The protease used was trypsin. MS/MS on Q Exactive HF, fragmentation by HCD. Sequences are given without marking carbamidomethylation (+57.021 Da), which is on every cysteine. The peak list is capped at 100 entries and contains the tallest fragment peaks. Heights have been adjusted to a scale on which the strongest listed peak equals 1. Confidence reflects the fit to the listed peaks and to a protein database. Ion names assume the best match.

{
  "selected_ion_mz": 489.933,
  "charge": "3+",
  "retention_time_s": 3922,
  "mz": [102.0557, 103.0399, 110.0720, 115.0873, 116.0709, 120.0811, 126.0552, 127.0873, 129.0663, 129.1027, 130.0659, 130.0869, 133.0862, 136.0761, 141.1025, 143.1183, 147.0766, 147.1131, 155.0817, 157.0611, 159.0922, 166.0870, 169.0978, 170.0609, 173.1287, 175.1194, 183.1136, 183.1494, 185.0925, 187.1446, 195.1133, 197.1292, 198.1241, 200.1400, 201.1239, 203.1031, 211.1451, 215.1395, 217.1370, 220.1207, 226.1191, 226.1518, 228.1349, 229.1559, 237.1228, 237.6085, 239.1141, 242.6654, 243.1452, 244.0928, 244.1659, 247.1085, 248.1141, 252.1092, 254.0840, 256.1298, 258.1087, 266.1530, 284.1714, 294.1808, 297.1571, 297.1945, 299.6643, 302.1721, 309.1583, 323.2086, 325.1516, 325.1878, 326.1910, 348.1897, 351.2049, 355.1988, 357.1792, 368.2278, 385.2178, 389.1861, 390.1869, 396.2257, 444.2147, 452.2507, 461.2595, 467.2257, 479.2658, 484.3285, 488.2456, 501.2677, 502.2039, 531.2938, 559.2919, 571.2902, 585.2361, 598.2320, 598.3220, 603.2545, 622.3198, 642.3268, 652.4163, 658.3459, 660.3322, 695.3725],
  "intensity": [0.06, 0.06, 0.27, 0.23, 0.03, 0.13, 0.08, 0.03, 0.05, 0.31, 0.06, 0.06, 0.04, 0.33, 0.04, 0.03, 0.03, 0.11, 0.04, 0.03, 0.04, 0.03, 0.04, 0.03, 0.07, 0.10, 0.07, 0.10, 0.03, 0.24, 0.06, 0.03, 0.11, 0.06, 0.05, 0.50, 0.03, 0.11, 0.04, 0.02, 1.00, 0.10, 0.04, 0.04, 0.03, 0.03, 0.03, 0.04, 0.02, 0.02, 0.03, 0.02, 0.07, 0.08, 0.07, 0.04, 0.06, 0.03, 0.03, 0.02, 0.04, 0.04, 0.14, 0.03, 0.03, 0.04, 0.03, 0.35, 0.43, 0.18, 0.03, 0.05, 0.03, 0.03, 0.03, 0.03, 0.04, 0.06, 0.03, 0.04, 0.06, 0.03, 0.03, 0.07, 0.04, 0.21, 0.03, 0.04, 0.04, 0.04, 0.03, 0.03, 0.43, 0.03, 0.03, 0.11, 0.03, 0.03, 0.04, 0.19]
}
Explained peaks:
  598.3220 y5
  325.1878 internal PQV
  136.0761 immonium Y
  501.2677 y4
  695.3725 y6
  348.1897 y6 2+
  299.6643 y5 2+
  642.3268 b6-H2O
  396.2257 b4
  102.0557 immonium E
  258.1087 y2-H2O
  355.1988 internal PKE
  129.0663 y1-H2O
  297.1571 b3
  141.1025 a2
  660.3322 b6
  169.0978 b2
  559.2919 b5
  531.2938 a5
  452.2507 internal PPKE
  323.2086 internal PPK
  147.0766 y1
  368.2278 a4
Peptide candidates:
  APQVYTIPPPKEQ 99%
Modifications: none | Monoisotopic mass: 1466.7769 Da | Matched intensity: 30% | Cleavages seen: 9 of 12 | Residues the ladder does not order: A1-P2, P10-E12